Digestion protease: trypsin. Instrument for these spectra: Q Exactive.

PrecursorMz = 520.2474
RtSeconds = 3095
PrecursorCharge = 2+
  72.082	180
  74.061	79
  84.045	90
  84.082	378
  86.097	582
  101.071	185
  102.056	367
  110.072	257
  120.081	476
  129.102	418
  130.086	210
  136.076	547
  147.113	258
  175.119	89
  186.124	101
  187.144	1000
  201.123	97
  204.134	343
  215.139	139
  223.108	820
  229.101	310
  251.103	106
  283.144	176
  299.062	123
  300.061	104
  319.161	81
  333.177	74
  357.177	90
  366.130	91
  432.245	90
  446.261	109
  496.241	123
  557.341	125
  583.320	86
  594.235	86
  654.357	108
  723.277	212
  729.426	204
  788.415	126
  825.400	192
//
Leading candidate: C(pyrocam)LEAHEIGK - 0.70
Neutral mass: 1038.480 Da
Fragment assignments:
84.05	imm. E-H2O
84.08	imm. K-NH3
86.10	imm. L/I
102.06	imm. E
110.07	imm. H
129.10	y(1)-H2O
130.09	y(1)-NH3
147.11	y(1)
186.12	y(2)-H2O
204.13	y(2)
229.10	a(2)
446.26	y(4)
583.32	y(5)
594.24	b(5)
654.36	y(6)
723.28	b(6)